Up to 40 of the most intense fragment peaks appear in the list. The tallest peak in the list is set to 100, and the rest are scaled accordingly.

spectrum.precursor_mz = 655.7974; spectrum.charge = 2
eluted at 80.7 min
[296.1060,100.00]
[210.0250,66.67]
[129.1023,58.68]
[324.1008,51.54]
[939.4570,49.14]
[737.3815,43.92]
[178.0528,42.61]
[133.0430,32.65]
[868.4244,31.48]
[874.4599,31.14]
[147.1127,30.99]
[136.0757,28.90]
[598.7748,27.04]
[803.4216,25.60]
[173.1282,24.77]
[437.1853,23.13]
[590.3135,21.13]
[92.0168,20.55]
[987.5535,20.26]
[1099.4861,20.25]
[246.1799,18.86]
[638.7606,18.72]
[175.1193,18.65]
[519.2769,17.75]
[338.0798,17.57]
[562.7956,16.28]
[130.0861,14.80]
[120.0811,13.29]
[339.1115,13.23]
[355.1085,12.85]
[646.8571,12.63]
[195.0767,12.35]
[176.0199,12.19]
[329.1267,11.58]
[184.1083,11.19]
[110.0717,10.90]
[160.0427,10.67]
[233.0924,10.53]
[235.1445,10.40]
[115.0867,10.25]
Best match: NPC(cam)AMFASGEVK, probability 0.99
Chemical formula: C55H87N15O18S2
Calculated mass: 1309.5795 Da
Explained intensity: 44%
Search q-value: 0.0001
Source protein: Supervillin (Svil, Q8K4L3)
Residues: 1056-1067
Order not fixed by the main ion series: S8-E10
What each peak is: 129.1023 y1-H2O, 939.4570 y9, 737.3815 y7, 133.0430 Imm-C(cam), 868.4244 y8, 147.1127 y1, 598.7748 y11++, 437.1853 internal MFAS, 590.3135 y6, 1099.4861 y10, 246.1799 y2, 519.2769 y5, 130.0861 y1-NH3, 120.0811 Imm-F, 355.1085 b3-NH3, 195.0767 b2-NH3, 329.1267 internal PC(cam)A, 184.1083 a2

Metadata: Source organism: Mus musculus. The study seeks factors that silence germline genes in mouse embryonic stem cells, using a genome-wide CRISPR knockout screen with a Dazl-GFP reporter. For proteomics, endogenous USP7 was immunoprecipitated from wild-type and Usp7-knockout embryonic stem cells in three independent experiments. The knockout cells serve as the negative control for identifying USP7 interactors. The sample: material: embryonic stem cells; genotype: Usp7 knockout; treatment: anti-USP7 immunoprecipitation; extract: USP7 immunoprecipitate. Cleaved with trypsin. Instrument = Q Exactive Plus.